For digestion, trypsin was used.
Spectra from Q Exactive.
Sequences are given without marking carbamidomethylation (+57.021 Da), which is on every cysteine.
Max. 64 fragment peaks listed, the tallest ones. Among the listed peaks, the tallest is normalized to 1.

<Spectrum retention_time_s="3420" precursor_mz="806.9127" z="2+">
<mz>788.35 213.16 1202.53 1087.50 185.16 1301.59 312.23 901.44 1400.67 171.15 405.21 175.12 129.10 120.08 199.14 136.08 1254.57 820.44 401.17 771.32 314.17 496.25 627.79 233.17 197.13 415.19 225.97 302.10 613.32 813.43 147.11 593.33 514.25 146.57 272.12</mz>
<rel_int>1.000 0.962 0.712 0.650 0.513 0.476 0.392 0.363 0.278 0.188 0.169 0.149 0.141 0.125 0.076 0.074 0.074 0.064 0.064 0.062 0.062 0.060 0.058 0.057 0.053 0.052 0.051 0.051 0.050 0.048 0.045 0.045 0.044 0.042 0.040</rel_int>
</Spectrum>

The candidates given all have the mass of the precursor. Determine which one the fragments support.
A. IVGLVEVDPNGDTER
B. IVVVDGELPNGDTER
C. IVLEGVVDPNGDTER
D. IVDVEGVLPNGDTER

Which one? B, IVVVDGELPNGDTER. Ion matches (b and y): 5 for A, 10 for B, 5 for C and 7 for D.

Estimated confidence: 0.99
Assigned peaks: {"171.15": "int VV-CO", "175.12": "y1", "185.16": "a2", "199.14": "int VV", "213.16": "b2", "272.12": "int VDG", "302.10": "int DGE", "312.23": "b3", "314.17": "int VVD", "405.21": "y3", "771.32": "y7-NH3", "788.35": "y7", "901.44": "y8", "1087.50": "y10", "1202.53": "y11", "1301.59": "y12", "1400.67": "y13"}